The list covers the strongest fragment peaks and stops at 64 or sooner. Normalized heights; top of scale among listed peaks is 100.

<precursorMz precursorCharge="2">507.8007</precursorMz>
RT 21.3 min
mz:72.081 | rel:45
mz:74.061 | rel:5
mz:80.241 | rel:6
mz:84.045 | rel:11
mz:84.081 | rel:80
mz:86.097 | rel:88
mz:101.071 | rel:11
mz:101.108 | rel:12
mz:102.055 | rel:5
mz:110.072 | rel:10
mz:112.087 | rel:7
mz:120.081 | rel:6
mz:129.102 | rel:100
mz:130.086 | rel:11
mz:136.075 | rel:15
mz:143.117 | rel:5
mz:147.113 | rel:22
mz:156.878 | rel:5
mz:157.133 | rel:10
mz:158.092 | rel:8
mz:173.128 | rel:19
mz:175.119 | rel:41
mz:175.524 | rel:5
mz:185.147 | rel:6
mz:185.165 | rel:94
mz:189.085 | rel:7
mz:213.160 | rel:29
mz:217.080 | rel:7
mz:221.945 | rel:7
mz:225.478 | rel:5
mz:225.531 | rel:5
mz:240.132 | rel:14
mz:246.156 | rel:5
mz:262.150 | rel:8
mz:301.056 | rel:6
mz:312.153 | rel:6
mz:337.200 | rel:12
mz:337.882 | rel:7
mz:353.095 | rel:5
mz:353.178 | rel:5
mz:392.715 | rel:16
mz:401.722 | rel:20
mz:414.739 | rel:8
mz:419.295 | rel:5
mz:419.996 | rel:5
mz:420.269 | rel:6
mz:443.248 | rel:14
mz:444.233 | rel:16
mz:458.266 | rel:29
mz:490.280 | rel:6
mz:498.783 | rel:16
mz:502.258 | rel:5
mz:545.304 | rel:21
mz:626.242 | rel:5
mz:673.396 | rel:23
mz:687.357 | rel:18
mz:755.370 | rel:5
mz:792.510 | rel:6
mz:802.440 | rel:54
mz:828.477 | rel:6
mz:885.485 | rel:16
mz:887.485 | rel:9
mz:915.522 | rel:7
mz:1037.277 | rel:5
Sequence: VIEKQLER, firm
Formula: C44H79N13O14 | Matched intensity: 57% | Bond coverage: 5 of 7 | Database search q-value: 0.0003 | Protein match: STING ER exit protein (STEEP1, Q9H5V9) | Protein's organism: Homo sapiens
Assigned peaks:
72.081	immonium V
84.045	immonium E-H2O
84.081	immonium K-NH3
86.097	immonium L/I
101.071	immonium Q
101.108	immonium K
102.055	immonium E
112.087	immonium R-NH3
158.092	y_1-NH3+
175.119	y_1+
185.165	a_2+
213.160	b_2+
337.200	y_5++
392.715	y_6-H2O++
401.722	y_6++
458.266	y_7++
545.304	y_4+
673.396	y_5+
802.440	y_6+
915.522	y_7+

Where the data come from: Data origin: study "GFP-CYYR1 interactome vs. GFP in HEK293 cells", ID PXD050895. The sample under study is from Homo sapiens. Recorded for this sample: strain: HEK293; material: cell lysate; extract: GFP-Trap affinity pull-down. The proteins were cleaved with trypsin. MS2 spectra: HCD, acquired on Q Exactive HF-X.